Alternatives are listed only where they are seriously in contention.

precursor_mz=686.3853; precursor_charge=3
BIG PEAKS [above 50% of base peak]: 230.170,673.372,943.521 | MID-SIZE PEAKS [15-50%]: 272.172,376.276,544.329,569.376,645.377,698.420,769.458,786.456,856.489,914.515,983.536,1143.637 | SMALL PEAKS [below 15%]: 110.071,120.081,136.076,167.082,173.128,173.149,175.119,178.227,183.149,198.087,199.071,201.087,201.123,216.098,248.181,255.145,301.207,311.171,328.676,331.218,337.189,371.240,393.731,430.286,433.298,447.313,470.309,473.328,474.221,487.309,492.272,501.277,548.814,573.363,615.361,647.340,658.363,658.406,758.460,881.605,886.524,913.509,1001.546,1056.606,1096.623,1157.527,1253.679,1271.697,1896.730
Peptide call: [TMT6plex]-TVNELQSLSSAEVVVPR (confident)
Modified residues: a TMT 6/10/11-plex tag on the N-terminus; Monoisotopic mass: 2056.1367 Da; Precursor mass error: -1.3 ppm; Intensity explained: 75%; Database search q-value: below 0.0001; Protein match: Insulin-like growth factor 2 mRNA-binding protein 3 (Igf2bp3, Q9CPN8); Position in protein: 509-525; Observed mass: 2056.134 Da
Marked peaks: internal SL-CO = 173.128, y1 = 175.119, internal QS-H2O = 198.087, internal AE = 201.087, internal SL = 201.123, internal QS = 216.098, tag ion = 230.170, y2-NH3 = 255.145, y2 = 272.172, b1 = 331.218, y3 = 371.240, b2 = 430.286, y4 = 470.309, b3 = 544.329, y5 = 569.376, a4 = 645.377, b4 = 673.372, y6 = 698.420, a5 = 758.460, y7 = 769.458, b5 = 786.456, y8 = 856.489, a6 = 886.524, b6 = 914.515, y9 = 943.521, b7-H2O = 983.536, b7 = 1001.546, y10 = 1056.606, b8-H2O = 1096.623, y11 = 1143.637, y12-H2O = 1253.679, y12 = 1271.697

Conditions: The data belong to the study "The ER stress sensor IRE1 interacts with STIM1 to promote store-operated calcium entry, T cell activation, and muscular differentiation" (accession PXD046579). Organism: Mus musculus. Enzyme used for proteolysis: trypsin. The measurements used Orbitrap Fusion Lumos as the mass spectrometer and HCD for fragmentation.